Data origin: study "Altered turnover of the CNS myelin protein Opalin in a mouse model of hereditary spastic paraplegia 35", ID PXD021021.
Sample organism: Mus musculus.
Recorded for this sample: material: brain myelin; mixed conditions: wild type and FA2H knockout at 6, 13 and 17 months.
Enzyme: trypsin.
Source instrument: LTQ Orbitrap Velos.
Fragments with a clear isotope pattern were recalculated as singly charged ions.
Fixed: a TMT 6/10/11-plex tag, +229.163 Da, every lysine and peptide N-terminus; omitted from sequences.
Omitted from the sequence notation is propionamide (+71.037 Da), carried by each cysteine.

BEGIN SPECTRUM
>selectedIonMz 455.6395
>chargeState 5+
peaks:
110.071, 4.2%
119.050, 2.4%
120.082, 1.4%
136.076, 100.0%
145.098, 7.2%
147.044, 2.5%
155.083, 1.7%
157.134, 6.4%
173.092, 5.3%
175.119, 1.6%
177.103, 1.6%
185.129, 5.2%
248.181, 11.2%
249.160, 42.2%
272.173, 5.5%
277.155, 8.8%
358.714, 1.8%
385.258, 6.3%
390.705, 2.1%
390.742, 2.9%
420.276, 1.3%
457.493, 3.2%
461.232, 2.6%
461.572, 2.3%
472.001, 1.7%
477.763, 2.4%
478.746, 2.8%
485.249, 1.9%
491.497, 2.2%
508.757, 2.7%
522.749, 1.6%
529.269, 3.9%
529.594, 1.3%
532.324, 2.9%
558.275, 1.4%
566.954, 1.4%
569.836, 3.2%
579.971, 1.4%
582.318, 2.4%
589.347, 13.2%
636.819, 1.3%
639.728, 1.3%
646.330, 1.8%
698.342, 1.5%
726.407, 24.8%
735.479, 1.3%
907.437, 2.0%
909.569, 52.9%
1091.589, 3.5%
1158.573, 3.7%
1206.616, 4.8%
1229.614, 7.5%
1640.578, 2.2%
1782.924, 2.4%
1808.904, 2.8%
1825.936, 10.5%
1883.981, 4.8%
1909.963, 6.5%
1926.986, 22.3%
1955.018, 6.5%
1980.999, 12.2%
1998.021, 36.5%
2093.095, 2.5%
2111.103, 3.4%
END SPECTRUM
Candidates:
1. YLATASTMDHAR[+0.9840]HGFLPR (very likely)
Error: +1.5 ppm
Explained intensity: 34%
Bond coverage: 8 of 17
Source protein: Myelin basic protein (Mbp, P04370)
Residues: 146-163
Residues the ladder does not order: Y1-M8, H10-R12
Fragment matches:
mz,ion
110.07,Imm-H
120.08,Imm-F
136.08,Imm-Y
175.12,y1
272.17,y2
385.26,y3
532.32,y4
589.35,y5
726.41,y6
1091.59,y9
1206.62,y10